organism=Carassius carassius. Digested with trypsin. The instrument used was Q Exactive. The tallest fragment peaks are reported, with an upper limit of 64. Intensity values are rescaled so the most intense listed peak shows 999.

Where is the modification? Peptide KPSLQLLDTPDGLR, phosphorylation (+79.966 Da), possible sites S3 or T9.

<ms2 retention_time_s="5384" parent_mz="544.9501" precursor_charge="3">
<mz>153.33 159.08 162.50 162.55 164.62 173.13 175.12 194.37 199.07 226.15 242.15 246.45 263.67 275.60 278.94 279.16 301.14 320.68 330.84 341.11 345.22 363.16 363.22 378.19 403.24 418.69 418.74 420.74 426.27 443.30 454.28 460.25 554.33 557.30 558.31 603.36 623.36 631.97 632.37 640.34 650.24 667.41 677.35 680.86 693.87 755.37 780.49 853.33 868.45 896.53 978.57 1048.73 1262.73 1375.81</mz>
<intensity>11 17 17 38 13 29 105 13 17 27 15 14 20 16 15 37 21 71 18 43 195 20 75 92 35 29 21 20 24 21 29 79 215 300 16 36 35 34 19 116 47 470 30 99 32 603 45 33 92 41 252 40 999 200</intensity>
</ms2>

T9 accounts for b5 at 554.33, b6 at 667.41 and b7 at 780.49, which S3 cannot do. The site is T9: KPSLQLLDT(+79.97)PDGLR.

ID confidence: very strong
Peak labels:
175.12	y1
345.22	y3
460.25	y4
557.30	y5
279.16	y5++
853.33	y7
226.15	b2
426.27	b4
554.33	b5
667.41	b6
780.49	b7
640.34	y6-H3PO4
320.68	y6-H3PO4++
755.37	y7-H3PO4
378.19	y7-H3PO4++
868.45	y8-H3PO4
978.57	b9-H3PO4
242.15	LQ internal